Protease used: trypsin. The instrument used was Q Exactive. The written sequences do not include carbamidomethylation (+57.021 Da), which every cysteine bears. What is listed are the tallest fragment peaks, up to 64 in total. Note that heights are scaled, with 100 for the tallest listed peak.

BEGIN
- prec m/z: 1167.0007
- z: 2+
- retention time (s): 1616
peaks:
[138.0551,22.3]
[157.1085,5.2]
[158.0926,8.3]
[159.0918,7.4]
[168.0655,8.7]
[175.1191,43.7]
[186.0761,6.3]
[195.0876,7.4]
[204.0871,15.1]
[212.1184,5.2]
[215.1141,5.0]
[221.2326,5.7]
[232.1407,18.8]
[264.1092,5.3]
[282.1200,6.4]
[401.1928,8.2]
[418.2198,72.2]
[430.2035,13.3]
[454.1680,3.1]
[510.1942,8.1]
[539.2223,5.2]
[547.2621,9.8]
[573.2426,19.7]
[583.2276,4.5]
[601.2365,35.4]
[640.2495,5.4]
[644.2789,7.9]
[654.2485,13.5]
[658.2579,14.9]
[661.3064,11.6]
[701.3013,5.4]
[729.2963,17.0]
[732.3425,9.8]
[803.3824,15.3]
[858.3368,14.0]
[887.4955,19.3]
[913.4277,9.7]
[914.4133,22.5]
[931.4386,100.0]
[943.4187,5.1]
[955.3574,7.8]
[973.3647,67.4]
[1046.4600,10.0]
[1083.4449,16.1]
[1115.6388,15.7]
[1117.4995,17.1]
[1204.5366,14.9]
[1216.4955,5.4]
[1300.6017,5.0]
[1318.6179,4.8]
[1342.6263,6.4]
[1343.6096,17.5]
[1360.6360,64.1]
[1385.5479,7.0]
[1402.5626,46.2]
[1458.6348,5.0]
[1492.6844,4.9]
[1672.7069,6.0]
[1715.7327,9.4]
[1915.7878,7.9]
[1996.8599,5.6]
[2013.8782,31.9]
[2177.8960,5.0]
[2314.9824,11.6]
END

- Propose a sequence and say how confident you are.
  1. FGDSGHGAEDSRADQAANEWGR (prob. 99%)

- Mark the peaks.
  - y1-H2O, 157.1085
- y1-NH3, 158.0926
- immonium W, 159.0918
- y1, 175.1191
- internal GH, 195.0876
- y2-NH3, 215.1141
- y2, 232.1407
- internal SGH-H2O, 264.1092
- internal SGH, 282.1200
- y3-NH3, 401.1928
- y3, 418.2198
- internal DSRA, 430.2035
- y4, 547.2621
- a6, 573.2426
- b6-H2O, 583.2276
- b6, 601.2365
- b7-H2O, 640.2495
- b7, 658.2579
- y5, 661.3064
- a8, 701.3013
- b8, 729.2963
- y6, 732.3425
- y7, 803.3824
- b9, 858.3368
- y8-H2O, 913.4277
- y8-NH3, 914.4133
- y8, 931.4386
- b10-H2O, 955.3574
- b10, 973.3647
- y9, 1046.4600
- y10, 1117.4995
- b12, 1216.4955
- y12-H2O, 1342.6263
- y12-NH3, 1343.6096
- y12, 1360.6360
- b14-NH3, 1385.5479
- b14, 1402.5626
- y13-NH3, 1458.6348
- b17, 1672.7069
- y16-NH3, 1715.7327
- b19, 1915.7878
- y19-NH3, 1996.8599
- y19, 2013.8782

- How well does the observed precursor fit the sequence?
  The theoretical value, m/z 1166.9999, yields a relative error of +0.7 ppm.

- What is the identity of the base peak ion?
  The m/z 931.4386 peak is y8, meaning the last 8 residues (QAANEWGR), charge 1+.